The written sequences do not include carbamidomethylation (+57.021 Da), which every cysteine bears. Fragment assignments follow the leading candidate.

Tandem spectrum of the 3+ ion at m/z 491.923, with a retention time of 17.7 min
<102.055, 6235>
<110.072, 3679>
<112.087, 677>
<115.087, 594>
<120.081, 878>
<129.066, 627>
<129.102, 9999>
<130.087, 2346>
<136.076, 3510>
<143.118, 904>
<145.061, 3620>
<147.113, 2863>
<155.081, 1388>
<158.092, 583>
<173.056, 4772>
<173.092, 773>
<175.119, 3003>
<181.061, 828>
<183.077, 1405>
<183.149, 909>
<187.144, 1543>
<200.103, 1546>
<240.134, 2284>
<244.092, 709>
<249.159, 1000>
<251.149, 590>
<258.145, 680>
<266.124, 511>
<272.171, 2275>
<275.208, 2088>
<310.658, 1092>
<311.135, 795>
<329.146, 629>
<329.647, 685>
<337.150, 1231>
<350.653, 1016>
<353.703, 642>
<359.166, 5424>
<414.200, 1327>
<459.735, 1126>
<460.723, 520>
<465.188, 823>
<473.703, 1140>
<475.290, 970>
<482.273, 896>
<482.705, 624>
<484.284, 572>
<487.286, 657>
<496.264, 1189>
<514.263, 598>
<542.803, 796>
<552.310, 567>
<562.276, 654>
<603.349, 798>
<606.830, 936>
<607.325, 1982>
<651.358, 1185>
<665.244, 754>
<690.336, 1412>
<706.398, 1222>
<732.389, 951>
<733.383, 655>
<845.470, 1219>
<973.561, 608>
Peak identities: y_1 +K = 147.113, y_2 +K = 275.208, y_4 +AE = 475.290, y_5 +Q = 603.349, y_6 +E = 732.389, y_7 +L = 845.470, y_8 +K = 973.561, y_8 2+ = 487.286, y_11 2+ +AQE = 651.358, b_1 +[Carbamyl]-E = 173.056, b_2 +A = 244.092, y_1-H2O = 129.102, y_1-NH3 = 130.087, y_9-H2O 2+ = 542.803, y_10-H2O 2+ = 606.830, y_10-NH3 2+ = 607.325, a_1 = 145.061, int AQE-H2O = 311.135, int AQE = 329.146, imm. E = 102.055
Top candidate: [Carbamyl]-EAQEKLEQAEKK
P(correct): 0.99
Mods: carbamylation on the N-terminus; Chemical formula: C61H104N18O24; Backbone bonds with an ion: 9 of 11; Protein: Tropomyosin beta chain (TPM2, P07951); Position in protein: 66-77; Species: Homo sapiens; Observed mass: 1472.747 Da; Residues the ladder does not order: Q3-E4, A9-E10

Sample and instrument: Sample organism: Homo sapiens. Experimental condition: material: lung tissue; clinical group: lung squamous cell carcinoma tumor; method: label-free LC-MS/MS, Q Exactive, basic reversed-phase fractionation; fraction: bRPLC fraction 08. Proteolytic enzyme: trypsin. Which fragmentation method? HCD.